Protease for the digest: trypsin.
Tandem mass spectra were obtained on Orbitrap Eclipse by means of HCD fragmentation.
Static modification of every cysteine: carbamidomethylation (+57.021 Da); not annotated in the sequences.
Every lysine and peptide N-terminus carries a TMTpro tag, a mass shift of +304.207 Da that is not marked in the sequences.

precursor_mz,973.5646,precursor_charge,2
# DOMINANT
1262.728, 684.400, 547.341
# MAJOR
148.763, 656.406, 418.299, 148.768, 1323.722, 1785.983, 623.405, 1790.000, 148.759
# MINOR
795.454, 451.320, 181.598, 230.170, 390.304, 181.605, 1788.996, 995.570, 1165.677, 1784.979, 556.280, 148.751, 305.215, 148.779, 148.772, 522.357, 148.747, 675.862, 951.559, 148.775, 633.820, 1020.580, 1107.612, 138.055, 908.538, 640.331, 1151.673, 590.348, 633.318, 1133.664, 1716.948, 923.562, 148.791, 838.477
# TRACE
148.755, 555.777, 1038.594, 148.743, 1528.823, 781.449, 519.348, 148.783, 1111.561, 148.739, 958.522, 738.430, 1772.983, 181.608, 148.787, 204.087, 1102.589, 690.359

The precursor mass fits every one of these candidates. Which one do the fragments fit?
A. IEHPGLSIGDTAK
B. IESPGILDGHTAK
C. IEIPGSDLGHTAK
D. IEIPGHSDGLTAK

The peptide is IEHPGLSIGDTAK (A).

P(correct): 99%
Ion assignments: y1 = 451.320, y2 = 522.357, y3 = 623.405, y4 = 738.430, y5 = 795.454, y6 = 908.538, y7 = 995.570, y9 = 1165.677, y10 = 1262.728, y12 = 1528.823, b1 = 418.299, b2 = 547.341, b3 = 684.400, b4 = 781.449, b5 = 838.477, b6 = 951.559, b7 = 1038.594, b8 = 1151.673, b10 = 1323.722, b7-H2O = 1020.580, b8-H2O = 1133.664, a1 = 390.304, a2 = 519.348, a3 = 656.406, a6 = 923.562, cleaved tag = 305.215